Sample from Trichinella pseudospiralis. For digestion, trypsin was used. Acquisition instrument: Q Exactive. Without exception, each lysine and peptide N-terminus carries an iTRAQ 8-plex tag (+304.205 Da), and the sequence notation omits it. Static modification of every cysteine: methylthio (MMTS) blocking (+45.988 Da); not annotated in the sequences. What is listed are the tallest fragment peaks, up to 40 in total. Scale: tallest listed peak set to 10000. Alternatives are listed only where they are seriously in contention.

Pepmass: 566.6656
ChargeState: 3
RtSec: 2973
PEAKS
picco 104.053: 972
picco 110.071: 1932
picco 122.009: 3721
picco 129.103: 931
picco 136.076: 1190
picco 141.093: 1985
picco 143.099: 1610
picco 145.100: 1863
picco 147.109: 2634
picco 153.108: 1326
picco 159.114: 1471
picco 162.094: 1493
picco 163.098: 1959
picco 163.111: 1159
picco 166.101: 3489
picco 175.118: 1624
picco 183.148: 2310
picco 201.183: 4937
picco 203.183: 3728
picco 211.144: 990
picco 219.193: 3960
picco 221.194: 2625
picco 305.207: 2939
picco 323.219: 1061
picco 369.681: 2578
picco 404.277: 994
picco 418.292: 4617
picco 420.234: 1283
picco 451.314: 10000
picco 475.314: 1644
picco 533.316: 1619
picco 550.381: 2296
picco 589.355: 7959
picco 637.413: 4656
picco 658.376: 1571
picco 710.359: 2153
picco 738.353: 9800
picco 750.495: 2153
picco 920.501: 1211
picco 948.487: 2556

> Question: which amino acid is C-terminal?
That is lysine (K).

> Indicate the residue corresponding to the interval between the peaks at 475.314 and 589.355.
The separation is 114.041, consistent with asparagine (N) at residue mass 114.043.

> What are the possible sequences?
{"IGNCPILSVK": 0.99}

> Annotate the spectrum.
451.31 is y1 | 738.35 is b4 | 589.36 is b3 | 637.41 is y3 | 418.29 is b1 | 305.21 is intact tag | 948.49 is b6 | 183.15 is int PI-CO | 550.38 is y2 | 710.36 is a4 | 750.50 is y4 | 475.31 is b2 | 211.14 is int PI

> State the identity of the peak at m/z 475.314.
m/z 475.314 is identified as b2, representing the first 2 residues (IG), charge 1+.